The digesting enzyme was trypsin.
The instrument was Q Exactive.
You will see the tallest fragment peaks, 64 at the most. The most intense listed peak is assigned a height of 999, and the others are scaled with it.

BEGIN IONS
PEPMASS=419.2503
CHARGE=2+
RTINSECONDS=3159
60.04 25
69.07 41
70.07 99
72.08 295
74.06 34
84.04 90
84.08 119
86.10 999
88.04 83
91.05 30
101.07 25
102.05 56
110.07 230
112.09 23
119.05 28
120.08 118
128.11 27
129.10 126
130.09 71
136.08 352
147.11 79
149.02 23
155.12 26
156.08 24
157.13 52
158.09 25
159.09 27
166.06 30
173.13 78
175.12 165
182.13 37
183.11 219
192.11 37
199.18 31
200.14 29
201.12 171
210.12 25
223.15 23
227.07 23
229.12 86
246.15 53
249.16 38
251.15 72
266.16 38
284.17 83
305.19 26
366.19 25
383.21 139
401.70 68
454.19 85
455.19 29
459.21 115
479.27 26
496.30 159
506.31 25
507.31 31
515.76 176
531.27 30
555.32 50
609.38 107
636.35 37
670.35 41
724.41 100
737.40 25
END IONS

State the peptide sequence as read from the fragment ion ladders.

From precursor m/z 419.2503 and charge 2+, the neutral mass comes to 836.486 Da.

Stepping through the y ions from the C-terminus, beginning from water plus a proton (19.018):
y1 175.12: +156.10 = R
y2 246.15: +71.03 = A
y3 383.21: +137.06 = H
y4 496.30: +113.09 = L/I
y5 609.38: +113.08 = L/I
y6 724.41: +115.03 = D
What remains between the final y ion and the whole peptide (MH+)? 113.08 = L/I

The peptide comes out as LDILHAR, calculated mass 836.487 Da. Note that the steps do not separate L from I.

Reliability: 99%
Explained peaks: Imm-L/I = 86.10; Imm-H = 110.07; a2 = 201.12; y1 = 175.12; y4 = 496.30; y3 = 383.21; y5 = 609.38; y6 = 724.41; b2 = 229.12; Imm-D = 88.04; internal LH = 251.15; y2 = 246.15; y4-NH3 = 479.27; y5++ = 305.19; y1-NH3 = 158.09; y3-NH3 = 366.19; internal LH-CO = 223.15; Imm-R-NH3 = 112.09